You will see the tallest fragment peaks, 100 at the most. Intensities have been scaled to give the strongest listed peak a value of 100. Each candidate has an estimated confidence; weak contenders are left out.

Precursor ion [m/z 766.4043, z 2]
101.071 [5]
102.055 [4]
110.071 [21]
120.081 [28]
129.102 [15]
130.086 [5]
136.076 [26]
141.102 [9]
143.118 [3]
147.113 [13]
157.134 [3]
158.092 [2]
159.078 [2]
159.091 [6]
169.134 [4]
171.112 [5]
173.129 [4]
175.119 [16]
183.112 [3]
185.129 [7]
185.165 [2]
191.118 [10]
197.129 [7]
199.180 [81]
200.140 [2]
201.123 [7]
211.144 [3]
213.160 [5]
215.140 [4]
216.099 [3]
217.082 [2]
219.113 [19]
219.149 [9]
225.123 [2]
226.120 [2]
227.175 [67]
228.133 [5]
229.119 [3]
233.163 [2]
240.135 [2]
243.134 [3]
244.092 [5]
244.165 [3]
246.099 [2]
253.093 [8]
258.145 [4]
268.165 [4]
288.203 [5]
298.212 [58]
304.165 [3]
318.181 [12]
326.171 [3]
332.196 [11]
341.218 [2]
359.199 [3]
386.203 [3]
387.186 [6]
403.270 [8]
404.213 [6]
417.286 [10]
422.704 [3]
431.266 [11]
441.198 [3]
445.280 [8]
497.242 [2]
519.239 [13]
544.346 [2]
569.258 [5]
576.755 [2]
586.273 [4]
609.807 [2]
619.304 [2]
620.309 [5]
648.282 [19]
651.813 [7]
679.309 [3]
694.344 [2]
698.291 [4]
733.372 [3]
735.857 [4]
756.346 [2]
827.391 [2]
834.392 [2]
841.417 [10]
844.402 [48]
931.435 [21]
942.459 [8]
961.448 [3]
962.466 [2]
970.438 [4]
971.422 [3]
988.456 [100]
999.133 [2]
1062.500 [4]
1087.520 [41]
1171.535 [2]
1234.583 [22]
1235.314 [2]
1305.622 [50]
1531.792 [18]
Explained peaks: 147.113: y1 +K, 404.213: y3 +QE, 519.239: y4 +D, 648.282: y5 +E, 844.402: y7 +PV, 422.704: y7++, 931.435: y8 +S, 988.456: y9 +G, 1087.520: y10 +V, 1234.583: y11 +F, 1305.622: y12 +A, 227.175: b2 +II, 298.212: b3 +A, 445.280: b4 +F, 544.346: b5 +V, 129.102: y1-H2O, 130.086: y1-NH3, 258.145: y2-H2O, 386.203: y3-H2O, 387.186: y3-NH3, 970.438: y9-H2O, 971.422: y9-NH3, 199.180: a2, 417.286: a4, 1531.792: prec, 157.134: internal IA-CO, 169.134: internal PV-CO, 185.129: internal IA, 191.118: internal AF-CO, 197.129: internal PV, 201.123: internal VE-CO, 216.099: internal DQ-CO, 219.113: internal AF, 229.119: internal VE, 244.092: internal DQ, 304.165: internal FVG, 318.181: internal AFV, 326.171: internal PVE, 332.196: internal IAF, 431.266: internal IAFV, 441.198: internal PVED, 569.258: internal PVEDQ, 101.071: Imm-Q, 102.055: Imm-E, 120.081: Imm-F
Putative peptide: IIAFVGSPVEDQEK (99%)
Calculated mass: 1530.7930 Da
Precursor mass error: +0.7 ppm
Intensity explained: 75%
Bonds covered: 10 of 13
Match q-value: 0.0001
Measured neutral mass: 1530.794 Da

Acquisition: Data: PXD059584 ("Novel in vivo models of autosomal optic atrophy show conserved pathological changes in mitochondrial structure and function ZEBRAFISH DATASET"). Material from Danio rerio was analysed. Proteolysis was carried out with trypsin. Recorded on Q Exactive. These are deconvoluted peaks, so an ion of higher charge, the precursor included, can appear at its 1+ m/z.